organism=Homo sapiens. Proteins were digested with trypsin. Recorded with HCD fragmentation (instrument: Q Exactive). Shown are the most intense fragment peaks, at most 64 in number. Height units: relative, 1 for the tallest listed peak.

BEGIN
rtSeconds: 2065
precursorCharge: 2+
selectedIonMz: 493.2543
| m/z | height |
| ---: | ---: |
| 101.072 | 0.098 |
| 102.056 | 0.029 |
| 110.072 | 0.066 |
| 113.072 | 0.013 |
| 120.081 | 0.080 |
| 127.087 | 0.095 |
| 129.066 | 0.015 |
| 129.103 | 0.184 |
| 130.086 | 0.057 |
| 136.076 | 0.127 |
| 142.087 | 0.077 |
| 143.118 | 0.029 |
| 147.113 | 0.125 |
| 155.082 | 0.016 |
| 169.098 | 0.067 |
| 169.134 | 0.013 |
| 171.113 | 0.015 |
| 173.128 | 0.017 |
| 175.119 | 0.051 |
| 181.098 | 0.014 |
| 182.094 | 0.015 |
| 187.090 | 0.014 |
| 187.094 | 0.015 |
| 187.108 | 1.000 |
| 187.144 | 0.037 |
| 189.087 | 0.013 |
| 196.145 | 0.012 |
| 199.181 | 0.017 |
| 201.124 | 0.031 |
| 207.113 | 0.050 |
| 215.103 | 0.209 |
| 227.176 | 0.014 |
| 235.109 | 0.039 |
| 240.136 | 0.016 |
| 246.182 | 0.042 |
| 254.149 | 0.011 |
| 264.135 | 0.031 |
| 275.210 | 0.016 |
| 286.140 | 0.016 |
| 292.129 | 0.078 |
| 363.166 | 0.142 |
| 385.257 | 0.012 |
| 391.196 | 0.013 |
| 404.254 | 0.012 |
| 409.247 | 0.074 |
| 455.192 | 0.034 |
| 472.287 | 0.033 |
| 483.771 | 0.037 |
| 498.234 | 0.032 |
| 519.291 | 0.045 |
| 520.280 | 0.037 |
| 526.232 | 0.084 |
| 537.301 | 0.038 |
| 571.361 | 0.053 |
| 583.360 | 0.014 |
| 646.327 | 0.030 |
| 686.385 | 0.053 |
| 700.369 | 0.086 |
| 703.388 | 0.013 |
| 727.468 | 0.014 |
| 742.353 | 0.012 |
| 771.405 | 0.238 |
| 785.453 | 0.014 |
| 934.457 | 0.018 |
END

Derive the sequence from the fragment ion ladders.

With a charge of 2+, the precursor at m/z 493.2543 amounts to 984.494 Da as a neutral molecule.

y ladder as read from the C-terminus, with water plus a proton (19.018) as the base:
y1 147.113: +128.095 = K
y2 246.182: +99.069 = V
y3 409.247: +163.065 = Y
y4 537.301: +128.054 = Q
y5 700.369: +163.068 = Y
y6 771.405: +71.036 = A
From the final y ion to the whole peptide (MH+): 214.10 = a gap, perhaps D + V

b series, reading in from the N-terminus, initial value a proton (1.007):
b2 215.103: +214.096 = a gap, perhaps D + V
b3 286.140: +71.037 = A

Result: [gap 214.096]AYQYVK, incomplete where a mass is shown.

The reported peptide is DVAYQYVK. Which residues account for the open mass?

- DV: calculated 214.095, observed 214.096
Total: 984.492 Da calculated, 984.494 Da from the precursor.

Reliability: 99%
Fragment ions:
147.11 y1
246.18 y2
409.25 y3
537.30 y4
700.37 y5
771.41 y6
215.10 b2
286.14 b3
129.10 y1-H2O
130.09 y1-NH3
519.29 y4-H2O
520.28 y4-NH3
187.11 a2
143.12 internal VA-CO
171.11 internal VA
207.11 internal AY-CO
235.11 internal AY
264.14 internal YQ-CO
292.13 internal YQ
363.17 internal AYQ
391.20 internal QYV
455.19 internal YQY
526.23 internal AYQY
101.07 Imm-Q
136.08 Imm-Y